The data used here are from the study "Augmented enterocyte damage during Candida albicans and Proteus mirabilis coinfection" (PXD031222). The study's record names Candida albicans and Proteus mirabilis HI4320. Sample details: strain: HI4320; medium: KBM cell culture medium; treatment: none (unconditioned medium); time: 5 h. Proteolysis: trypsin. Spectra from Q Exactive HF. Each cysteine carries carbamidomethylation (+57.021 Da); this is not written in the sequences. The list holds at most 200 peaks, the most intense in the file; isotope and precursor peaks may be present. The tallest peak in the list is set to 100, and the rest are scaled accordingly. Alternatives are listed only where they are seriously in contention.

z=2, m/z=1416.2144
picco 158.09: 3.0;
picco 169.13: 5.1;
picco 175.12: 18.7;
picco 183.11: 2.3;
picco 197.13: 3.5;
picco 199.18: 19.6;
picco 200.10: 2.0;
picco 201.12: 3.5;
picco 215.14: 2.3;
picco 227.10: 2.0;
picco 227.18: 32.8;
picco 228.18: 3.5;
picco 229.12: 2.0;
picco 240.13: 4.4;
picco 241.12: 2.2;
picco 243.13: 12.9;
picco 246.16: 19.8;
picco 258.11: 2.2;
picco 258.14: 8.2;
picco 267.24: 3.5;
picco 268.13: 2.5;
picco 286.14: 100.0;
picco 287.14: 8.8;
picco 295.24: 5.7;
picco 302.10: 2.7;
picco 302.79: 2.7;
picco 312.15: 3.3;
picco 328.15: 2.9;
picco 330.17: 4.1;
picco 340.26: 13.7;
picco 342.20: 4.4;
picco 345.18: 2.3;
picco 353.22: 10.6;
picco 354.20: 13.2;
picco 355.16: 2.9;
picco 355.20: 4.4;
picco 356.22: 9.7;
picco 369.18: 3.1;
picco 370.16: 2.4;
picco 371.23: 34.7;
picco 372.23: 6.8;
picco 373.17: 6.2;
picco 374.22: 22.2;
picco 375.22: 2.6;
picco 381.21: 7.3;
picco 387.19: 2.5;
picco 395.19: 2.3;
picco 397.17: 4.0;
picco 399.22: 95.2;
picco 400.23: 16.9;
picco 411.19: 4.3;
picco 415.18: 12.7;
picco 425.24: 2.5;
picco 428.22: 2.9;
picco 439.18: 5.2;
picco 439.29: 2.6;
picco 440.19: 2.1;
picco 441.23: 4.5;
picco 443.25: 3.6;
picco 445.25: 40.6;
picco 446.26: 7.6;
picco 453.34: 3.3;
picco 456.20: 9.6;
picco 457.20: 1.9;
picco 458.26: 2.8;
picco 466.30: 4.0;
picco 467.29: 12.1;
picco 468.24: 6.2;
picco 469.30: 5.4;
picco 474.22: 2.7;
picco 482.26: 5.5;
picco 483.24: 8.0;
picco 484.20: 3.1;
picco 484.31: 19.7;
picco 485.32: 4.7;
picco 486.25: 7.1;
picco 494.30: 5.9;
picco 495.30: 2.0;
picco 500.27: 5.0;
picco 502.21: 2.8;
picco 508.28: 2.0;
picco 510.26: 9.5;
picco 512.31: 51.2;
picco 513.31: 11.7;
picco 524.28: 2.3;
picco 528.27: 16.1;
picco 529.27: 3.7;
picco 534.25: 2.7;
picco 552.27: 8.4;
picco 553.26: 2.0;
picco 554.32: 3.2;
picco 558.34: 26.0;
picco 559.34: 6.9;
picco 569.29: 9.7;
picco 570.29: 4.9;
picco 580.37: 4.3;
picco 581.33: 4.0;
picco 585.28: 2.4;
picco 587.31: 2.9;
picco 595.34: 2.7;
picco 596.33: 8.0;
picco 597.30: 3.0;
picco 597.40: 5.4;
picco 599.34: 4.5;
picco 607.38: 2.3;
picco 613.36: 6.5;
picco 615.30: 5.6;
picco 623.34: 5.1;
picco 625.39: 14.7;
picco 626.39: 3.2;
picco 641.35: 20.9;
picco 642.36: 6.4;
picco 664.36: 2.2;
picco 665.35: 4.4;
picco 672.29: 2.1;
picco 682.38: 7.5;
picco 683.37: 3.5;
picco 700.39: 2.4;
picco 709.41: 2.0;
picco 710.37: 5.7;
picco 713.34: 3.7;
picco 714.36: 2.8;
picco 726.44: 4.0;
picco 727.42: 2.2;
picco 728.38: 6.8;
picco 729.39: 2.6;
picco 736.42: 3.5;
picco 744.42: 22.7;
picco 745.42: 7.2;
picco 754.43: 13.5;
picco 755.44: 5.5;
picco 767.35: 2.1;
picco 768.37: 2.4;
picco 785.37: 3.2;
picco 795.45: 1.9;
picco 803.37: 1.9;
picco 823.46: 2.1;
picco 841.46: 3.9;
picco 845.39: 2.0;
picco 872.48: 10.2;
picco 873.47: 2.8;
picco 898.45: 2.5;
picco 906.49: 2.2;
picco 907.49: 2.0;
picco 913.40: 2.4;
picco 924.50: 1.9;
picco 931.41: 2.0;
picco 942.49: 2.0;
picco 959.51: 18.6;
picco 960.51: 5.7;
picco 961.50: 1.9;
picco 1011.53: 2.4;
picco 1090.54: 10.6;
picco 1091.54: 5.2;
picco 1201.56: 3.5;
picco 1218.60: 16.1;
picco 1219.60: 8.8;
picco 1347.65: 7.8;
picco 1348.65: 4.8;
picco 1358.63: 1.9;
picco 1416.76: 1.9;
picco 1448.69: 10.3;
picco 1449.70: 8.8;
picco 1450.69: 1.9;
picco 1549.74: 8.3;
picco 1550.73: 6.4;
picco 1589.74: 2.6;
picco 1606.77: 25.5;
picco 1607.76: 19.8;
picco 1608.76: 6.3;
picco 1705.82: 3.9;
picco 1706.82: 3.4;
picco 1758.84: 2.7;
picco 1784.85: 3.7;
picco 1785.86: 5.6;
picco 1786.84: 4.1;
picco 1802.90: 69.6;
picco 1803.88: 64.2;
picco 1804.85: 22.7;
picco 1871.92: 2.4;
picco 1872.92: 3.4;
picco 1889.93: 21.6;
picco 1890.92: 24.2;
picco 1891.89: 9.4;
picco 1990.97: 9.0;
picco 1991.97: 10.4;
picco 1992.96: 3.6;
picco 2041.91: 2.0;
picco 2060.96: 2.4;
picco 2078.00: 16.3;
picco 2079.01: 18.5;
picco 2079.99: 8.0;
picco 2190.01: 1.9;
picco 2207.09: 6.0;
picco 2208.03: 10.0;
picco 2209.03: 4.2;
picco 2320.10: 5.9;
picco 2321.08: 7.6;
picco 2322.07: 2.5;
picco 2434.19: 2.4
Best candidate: GDLIILESTSPVGTTEQMSQWLAQAR - confident
PTMs: none
Calculated monoisotopic mass: 2830.4171 Da
Precursor mass error: -1.0 ppm
Share of listed intensity explained: 66%
Bonds covered: 23 of 25
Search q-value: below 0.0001
Source protein: UDP-N-acetyl-D-mannosamine dehydrogenase (rffD, B4F1W0)
Residues: 112-137
Protein's organism: Proteus mirabilis
Order taken from the database: G1-L3
Labelled peaks:
* 158.09 = y1-NH3
* 169.13 = internal-PV-CO
* 175.12 = y1
* 197.13 = internal-PV
* 199.18 = internal-LI-CO
* 200.10 = internal-AQ
* 215.14 = internal-LE-CO
* 227.18 = internal-LI
* 228.18 = internal-LI M+1
* 243.13 = internal-LE
* 246.16 = y2
* 258.14 = a3
* 268.13 = b3-H2O
* 286.14 = b3
* 287.14 = b3 M+1
* 312.15 = internal-LES-H2O
* 330.17 = internal-LES
* 340.26 = internal-LII
* 342.20 = internal-DLI
* 356.22 = internal-ILE
* 371.23 = a4
* 372.23 = a4 M+1
* 373.17 = internal-STSP
* 374.22 = y3
* 375.22 = y3 M+1
* 381.21 = b4-H2O
* 399.22 = b4
* 400.23 = b4 M+1
* 428.22 = y4-NH3
* 443.25 = internal-ILES
* 445.25 = y4
* 446.26 = y4 M+1
* 453.34 = internal-LIIL
* 469.30 = internal-IILE
* 484.31 = a5
* 485.32 = a5 M+1
* 494.30 = b5-H2O
* 495.30 = b5-H2O M+1
* 512.31 = b5
* 513.31 = b5 M+1
* 558.34 = y5
* 559.34 = y5 M+1
* 597.40 = a6
* 607.38 = b6-H2O
* 625.39 = b6
* 626.39 = b6 M+1
* 726.44 = a7
* 736.42 = b7-H2O
* 744.42 = y6
* 745.42 = y6 M+1
* 754.43 = b7
* 755.44 = b7 M+1
* 823.46 = b8-H2O
* 841.46 = b8
* 872.48 = y7
* 873.47 = y7 M+1
* 924.50 = b9-H2O
* 942.49 = y8-NH3
* 959.51 = y8
* 960.51 = y8 M+1
* 961.50 = y8 M+2
* 1011.53 = b10-H2O
* 1090.54 = y9
* 1091.54 = y9 M+1
* 1201.56 = y10-NH3
* 1218.60 = y10
* 1219.60 = y10 M+1
* 1347.65 = y11
* 1348.65 = y11 M+1
* 1448.69 = y12
* 1449.70 = y12 M+1
* 1549.74 = y13
* 1550.73 = y13 M+1
* 1589.74 = y14-NH3
* 1606.77 = y14
* 1607.76 = y14 M+1
* 1608.76 = y14 M+2
* 1705.82 = y15
* 1706.82 = y15 M+1
* 1785.86 = y16-NH3
* 1802.90 = y16
* 1871.92 = y17-H2O
* 1872.92 = b18
* 1889.93 = y17
* 1990.97 = y18
* 1991.97 = y18 M+1
* 1992.96 = y18 M+2
* 2060.96 = y19-NH3
* 2078.00 = y19
* 2079.01 = y19 M+1
* 2190.01 = y20-NH3
* 2320.10 = y21